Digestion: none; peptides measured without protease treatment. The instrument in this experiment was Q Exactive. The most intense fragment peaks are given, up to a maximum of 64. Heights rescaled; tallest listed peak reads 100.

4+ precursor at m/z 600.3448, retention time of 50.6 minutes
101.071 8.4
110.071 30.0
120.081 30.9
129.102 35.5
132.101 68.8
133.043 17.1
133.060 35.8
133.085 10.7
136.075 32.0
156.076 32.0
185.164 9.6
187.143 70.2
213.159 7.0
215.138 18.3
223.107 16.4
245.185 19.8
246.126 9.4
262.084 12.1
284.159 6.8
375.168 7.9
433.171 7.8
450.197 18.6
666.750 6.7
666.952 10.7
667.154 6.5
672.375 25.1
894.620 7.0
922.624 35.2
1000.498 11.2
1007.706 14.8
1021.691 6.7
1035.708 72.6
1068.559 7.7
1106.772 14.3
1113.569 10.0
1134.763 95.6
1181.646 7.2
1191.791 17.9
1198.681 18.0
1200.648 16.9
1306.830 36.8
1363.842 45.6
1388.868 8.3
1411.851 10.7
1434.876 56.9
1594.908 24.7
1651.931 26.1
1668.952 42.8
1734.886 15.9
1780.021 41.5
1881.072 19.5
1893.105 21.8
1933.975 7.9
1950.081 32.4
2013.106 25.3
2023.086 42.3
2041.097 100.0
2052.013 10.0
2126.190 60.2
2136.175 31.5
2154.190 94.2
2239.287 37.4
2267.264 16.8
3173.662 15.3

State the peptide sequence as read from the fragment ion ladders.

The precursor has m/z 600.3448 and charge 4+, which gives a neutral mass of 2397.350 Da.

Starting from a proton (1.007), the b series reads from the N-terminus:
b? 922.624: +921.617 = a stretch that the mass alone does not identify
b? 1035.708: +113.084 = L/I
b? 1134.763: +99.055 = V
b? 1191.791: +57.028 = G
b? 1306.830: +115.039 = D
b? 1363.842: +57.012 = G
b? 1434.876: +71.034 = A
b? 1594.908: +160.032 = C(+57.02)
b? 1651.931: +57.023 = G
b? 1780.021: +128.090 = K
b? 1881.072: +101.051 = T
b? 2041.097: +160.025 = C(+57.02)
b? 2154.190: +113.093 = L/I
b? 2267.264: +113.074 = L/I
From the final b ion to the full peptide (MH+, water subtracted): 113.08 = L/I

Putting the steps together: [921.617]LVGDGAC[+57.0215]GKTC[+57.0215]LLL. This is not a full sequence. Any L could be I.

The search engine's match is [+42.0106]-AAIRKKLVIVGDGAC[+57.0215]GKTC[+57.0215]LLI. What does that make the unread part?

Gap 921.617 -> [+42.0106]-AAIRKKLV (921.612)
Total: 2397.360 Da calculated, 2397.350 Da from the precursor.

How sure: 0.99
Peak assignments:
y_1	132.101
C(cam) immonium	133.043
LV-CO internal	185.164
LV internal	213.159
y_2	245.185
TC[+57.0215] internal	262.084
TC[+57.0215]L internal	375.168
a_8	894.620
b_8	922.624
a_9	1007.706
b_9	1035.708
a_10	1106.772
b_10	1134.763
b_11	1191.791
b_12	1306.830
b_13	1363.842
b_14	1434.876
b_15	1594.908
b_16	1651.931
b_17	1780.021
b_18	1881.072
a_19	2013.106
b_19-H2O	2023.086
b_19	2041.097
a_20	2126.190
b_20-H2O	2136.175
b_20	2154.190
a_21	2239.287
b_21	2267.264